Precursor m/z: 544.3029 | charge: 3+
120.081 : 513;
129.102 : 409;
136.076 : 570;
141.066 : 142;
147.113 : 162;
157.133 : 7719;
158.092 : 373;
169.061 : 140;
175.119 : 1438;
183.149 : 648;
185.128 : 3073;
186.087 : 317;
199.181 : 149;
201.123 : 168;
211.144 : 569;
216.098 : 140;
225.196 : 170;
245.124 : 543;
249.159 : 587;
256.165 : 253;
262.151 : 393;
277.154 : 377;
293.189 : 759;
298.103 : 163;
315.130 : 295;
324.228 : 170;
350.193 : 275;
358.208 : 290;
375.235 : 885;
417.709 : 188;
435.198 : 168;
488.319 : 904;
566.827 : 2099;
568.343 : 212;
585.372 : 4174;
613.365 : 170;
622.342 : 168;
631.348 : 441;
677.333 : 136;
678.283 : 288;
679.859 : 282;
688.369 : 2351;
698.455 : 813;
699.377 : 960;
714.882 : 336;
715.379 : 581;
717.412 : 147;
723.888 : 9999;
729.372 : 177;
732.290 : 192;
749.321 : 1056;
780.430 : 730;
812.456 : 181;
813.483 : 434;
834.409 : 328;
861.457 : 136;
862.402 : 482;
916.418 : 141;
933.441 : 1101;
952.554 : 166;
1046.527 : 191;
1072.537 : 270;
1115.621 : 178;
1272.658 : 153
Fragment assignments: y1 = 175.119, y2 = 262.151, y3 = 375.235, y4 = 488.319, y5 = 585.372, y5^2+ = 293.189, y6 = 698.455, y7 = 813.483, y9^2+ = 566.827, y10^2+ = 631.348, y11^2+ = 688.369, y12^2+ = 723.888, y13^2+ = 780.430, b2 = 185.128, b3 = 256.165, b8 = 933.441, b9 = 1046.527, y1-17 = 158.092, y2-17 = 245.124, y3-17 = 358.208, y5-17 = 568.343, y8-17 = 952.554, y9-17 = 1115.621, y10-18^2+ = 622.342, y11-17^2+ = 679.859, y12-18^2+ = 714.882, y12-17^2+ = 715.379, b8-17 = 916.418, a2 = 157.133, int IP-28 = 183.149, int AN = 186.087, int LS = 201.123, int IP = 211.144, int ANE = 315.130, int IPL = 324.228, int YRD = 435.198, immonium Y = 136.076
Candidate peptides:
* ALANEYRDIPLLSR, almost certain
Formula: C72H119N21O22 | Calculated mass: 1629.8839 Da | Mass error: +1.8 ppm | Matched intensity: 84% | Bond coverage: 12 of 13 | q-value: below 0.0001 | Taxon: Aliivibrio salmonicida | Residues the ladder does not order: Y6-R7

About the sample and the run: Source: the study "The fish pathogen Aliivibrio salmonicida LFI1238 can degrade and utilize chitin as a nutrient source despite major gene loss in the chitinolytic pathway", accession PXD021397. The biological material was derived from Aliivibrio salmonicida LFI1238. The sample: strain: LFI1238; medium: minimal medium with 1% beta-chitin as sole carbon source; time: mid-exponential phase. enzyme=trypsin. Note that the data were acquired on Q Exactive with HCD fragmentation.